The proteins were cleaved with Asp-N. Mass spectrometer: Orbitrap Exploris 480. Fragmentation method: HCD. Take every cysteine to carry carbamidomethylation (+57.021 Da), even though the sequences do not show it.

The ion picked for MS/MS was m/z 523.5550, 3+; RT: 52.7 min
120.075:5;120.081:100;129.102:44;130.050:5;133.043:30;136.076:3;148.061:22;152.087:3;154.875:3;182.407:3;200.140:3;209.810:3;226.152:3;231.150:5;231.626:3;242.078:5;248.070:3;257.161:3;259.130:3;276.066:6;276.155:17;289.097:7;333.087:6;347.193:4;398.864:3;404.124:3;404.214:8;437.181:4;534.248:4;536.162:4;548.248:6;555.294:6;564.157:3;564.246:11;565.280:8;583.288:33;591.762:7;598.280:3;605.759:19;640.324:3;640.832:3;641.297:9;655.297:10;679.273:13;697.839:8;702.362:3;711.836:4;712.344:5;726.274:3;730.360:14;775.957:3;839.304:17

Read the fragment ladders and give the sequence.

Precursor m/z 523.5550, charge 3+, neutral mass 1567.643 Da.

y ladder from the C-terminus, baseline water + proton = 19.018:
y1 148.061: +129.043 = E
y2 276.155: +128.094 = K
y3 347.193: +71.038 = A
y4 404.214: +57.021 = G
y5 564.246: +160.032 = C(+57.02)
y6 679.273: +115.027 = D
y7 839.304: +160.031 = C(+57.02)
Going from the last y ion to the whole peptide (MH+): 729.35 = a gap (residues unknown)

We read the b series from the N-terminus, starting from a proton (1.007):
b? 583.288: +582.281 = a gap (residues unknown)
b? 730.360: +147.072 = F

Reading, N- to C-terminus: <582.281>FCDCGAKE (unresolved stretches are given as masses).

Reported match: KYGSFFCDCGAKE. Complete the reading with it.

- KYGSF: calculated 582.280, observed 582.281
Total: 1567.644 Da calculated, 1567.643 Da from the precursor.

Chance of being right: 99%
Peaks accounted for:
F immonium: 120.081
y1-H2O: 130.050
C(cam) immonium: 133.043
Y immonium: 136.076
y1: 148.061
int(AK): 200.140
int(CD-CO): 248.070
int(GAK): 257.161
y2-NH3: 259.130
int(CD): 276.066
y2: 276.155
int(CGA): 289.097
int(DCG): 333.087
y3: 347.193
int(DCGA): 404.124
y4: 404.214
b7-NH3²⁺: 437.181
a5: 555.294
y5: 564.246
b5-H2O: 565.280
b5: 583.288
y6: 679.273
a6: 702.362
b6-H2O: 712.344
b6: 730.360
y7: 839.304